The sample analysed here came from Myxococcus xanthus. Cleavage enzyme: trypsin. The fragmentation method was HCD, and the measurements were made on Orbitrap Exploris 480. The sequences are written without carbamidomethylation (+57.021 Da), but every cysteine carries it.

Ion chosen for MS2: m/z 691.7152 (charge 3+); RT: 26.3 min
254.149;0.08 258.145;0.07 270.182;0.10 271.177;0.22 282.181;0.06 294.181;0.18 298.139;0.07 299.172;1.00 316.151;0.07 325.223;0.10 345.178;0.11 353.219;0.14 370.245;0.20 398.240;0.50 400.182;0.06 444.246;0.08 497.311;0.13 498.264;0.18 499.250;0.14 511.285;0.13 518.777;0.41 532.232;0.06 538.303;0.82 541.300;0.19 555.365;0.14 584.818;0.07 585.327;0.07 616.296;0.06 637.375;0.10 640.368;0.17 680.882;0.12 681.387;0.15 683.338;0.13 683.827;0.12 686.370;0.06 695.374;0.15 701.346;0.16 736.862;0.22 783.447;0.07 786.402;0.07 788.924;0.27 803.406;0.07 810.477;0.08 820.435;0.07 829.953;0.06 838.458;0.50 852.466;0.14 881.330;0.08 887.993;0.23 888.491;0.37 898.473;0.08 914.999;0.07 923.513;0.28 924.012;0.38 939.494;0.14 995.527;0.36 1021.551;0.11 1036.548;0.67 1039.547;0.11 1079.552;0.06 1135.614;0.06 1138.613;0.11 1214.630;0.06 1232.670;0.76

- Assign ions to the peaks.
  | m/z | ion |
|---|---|
| 294.181 | y2+ +FK |
| 538.303 | y4+ +PF |
| 637.375 | y5+ +V |
| 852.466 | y7+ +SQ |
| 939.494 | y8+ +S |
| 1036.548 | y9+ +P |
| 518.777 | y9++ |
| 1135.614 | y10+ +V |
| 1232.670 | y11+ +P |
| 680.882 | y12++ +K |
| 788.924 | y14++ +SE |
| 838.458 | y15++ +V |
| 887.993 | y16++ +V |
| 923.513 | y17++ +A |
| 299.172 | b4+ |
| 398.240 | b5+ +V |
| 497.311 | b6+ +V |
| 829.953 | y15-NH3++ |
| 914.999 | y17-NH3++ |
| 695.374 | b8-H2O+ |
| 271.177 | a4+ |
| 370.245 | a5+ |
| 258.145 | internal-EK |
| 270.182 | internal-VAV |
| 298.139 | internal-VSE-H2O |
| 316.151 | internal-VSE |
| 325.223 | internal-KPV |
| 345.178 | internal-SEK |
| 400.182 | internal-PSSQ |
| 444.246 | internal-VSEK |
| 499.250 | internal-PSSQV |
| 681.387 | y12++ M+1 |
| 888.491 | y16++ M+1 |
| 924.012 | y17++ M+1 |

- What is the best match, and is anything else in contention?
  GAVAVVSEKPVPSSQVPFFK
Confidence: high, 99%

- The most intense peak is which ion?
  The peak at m/z 299.172 comes from b4+, that is, the first 4 residues (GAVA), charge 1+.